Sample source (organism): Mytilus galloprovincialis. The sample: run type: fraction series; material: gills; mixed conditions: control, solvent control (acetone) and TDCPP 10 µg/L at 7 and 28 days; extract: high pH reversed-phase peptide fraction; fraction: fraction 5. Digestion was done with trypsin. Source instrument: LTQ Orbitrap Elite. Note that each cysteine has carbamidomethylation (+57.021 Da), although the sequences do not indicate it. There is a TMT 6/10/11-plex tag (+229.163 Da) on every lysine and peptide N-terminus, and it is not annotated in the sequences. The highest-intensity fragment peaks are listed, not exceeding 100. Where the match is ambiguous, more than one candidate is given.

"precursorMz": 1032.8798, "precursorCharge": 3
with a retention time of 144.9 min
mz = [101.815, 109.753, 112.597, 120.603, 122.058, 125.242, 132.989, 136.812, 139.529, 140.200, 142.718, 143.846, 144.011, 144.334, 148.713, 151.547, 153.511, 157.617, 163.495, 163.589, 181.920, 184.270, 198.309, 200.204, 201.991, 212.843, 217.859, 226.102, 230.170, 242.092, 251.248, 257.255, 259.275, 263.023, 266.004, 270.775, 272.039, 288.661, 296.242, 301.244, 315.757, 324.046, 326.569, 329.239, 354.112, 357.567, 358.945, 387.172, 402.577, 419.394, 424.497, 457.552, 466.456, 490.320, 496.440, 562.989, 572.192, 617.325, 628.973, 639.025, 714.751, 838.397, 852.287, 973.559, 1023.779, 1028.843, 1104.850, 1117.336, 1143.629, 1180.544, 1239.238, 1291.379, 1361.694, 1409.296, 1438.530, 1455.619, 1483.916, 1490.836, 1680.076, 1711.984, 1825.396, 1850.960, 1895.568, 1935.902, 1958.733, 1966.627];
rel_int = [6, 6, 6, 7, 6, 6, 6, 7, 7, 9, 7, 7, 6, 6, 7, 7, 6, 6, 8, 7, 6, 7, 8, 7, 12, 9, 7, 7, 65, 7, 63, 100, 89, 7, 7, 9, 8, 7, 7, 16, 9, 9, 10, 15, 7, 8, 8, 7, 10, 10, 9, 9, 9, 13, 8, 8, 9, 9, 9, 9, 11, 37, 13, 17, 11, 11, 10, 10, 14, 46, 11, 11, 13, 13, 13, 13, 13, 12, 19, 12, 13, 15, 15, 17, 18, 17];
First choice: VSFCDINDEGGKETLQNLQNK, 90%
Molecular formula: C124[13C]12H221N32[15N]3O44S; Error: +0.3 ppm; Share of listed intensity explained: 18%; Cleavages seen: 5 of 20; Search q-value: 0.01; From protein: 15-hydroxyprostaglandin dehydrogenase [NAD(+)] (MGAL_10B088488, A0A8B6E0Z9); Position in protein: 33-53; Taxon: Mytilus galloprovincialis; Measured neutral mass: 3095.618 Da; Residues the ladder does not order: S2-D5, I6-D8, E9-L15, Q16-Q19, N20-K21
Peak identities:
490.320,y2
973.559,y6
329.239,b1
838.397,b5
1180.544,b8
301.244,a1
230.170,cleaved tag